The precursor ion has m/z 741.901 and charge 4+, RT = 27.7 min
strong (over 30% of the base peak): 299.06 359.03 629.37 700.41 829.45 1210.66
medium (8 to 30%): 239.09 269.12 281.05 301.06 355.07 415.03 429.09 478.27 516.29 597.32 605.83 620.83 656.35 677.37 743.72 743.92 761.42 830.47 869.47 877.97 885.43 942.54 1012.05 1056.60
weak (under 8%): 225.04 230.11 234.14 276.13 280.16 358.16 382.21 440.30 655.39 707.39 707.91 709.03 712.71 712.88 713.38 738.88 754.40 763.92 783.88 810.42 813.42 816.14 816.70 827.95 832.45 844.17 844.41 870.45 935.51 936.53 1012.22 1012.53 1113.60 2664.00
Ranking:
  GRILKDEAIDELATQTPGNLEALNNLR (confidence 90%)
Chemical formula: C126H214N38O44; Monoisotopic mass: 2963.5676 Da; Bond coverage: 12 of 26; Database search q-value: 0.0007; From protein: Ribonuclease D (rnd, A0A0H3CAA2); Protein positions: 233-259; Species: Caulobacter vibrioides; Observed mass: 2963.575 Da; Order taken from the database: G1-L4, K5-E11, T14-Q15, G18-N19, N24-R27
What each peak is: y7+ at 829.45, y6+ at 700.41, y11+ at 1210.66, y5+ at 629.37, y11++ at 605.83, y4+ at 516.29, y8+ at 942.54, int PGN at 269.12, b16++ at 877.97, b16-NH3++ at 869.47, b12++ at 677.37, y11-NH3++ at 597.32, y12++ at 656.35, b11++ at 620.83, int TQ at 230.11, y10+ at 1113.60, b13++ isotope at 713.38, b14-H2O++ at 754.40, b13++ at 712.88, int IDE at 358.16, b4+ at 440.30, b20+++ at 712.71, int PGNL at 382.21

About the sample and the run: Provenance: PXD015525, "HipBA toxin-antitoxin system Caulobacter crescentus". The biological material was derived from Caulobacter vibrioides NA1000. The study examines three hipBA toxin-antitoxin modules in Caulobacter crescentus and their role in antibiotic persistence and phosphorylation of aminoacyl-tRNA synthetases. These runs are an initial phosphoproteome of unstressed wild-type NA1000 in exponential growth, analysed as strong cation exchange fractions enriched for phosphopeptides. Cells lysed by pressure disruption, TCA/acetone protein precipitation, Lys-C/trypsin digestion, SCX fractionation, Fe-IMAC phosphopeptide enrichment; nano-LC C18 reversed phase, Q Exactive data-dependent MS/MS, positive mode. Recorded for this sample: strain: NA1000; material: cells; genotype: wild type; time: exponential phase; medium: PYE; extract: SCX fraction, IMAC phosphopeptide enrichment. The enzyme used for digestion was trypsin. MS2 spectra: HCD, acquired on Q Exactive.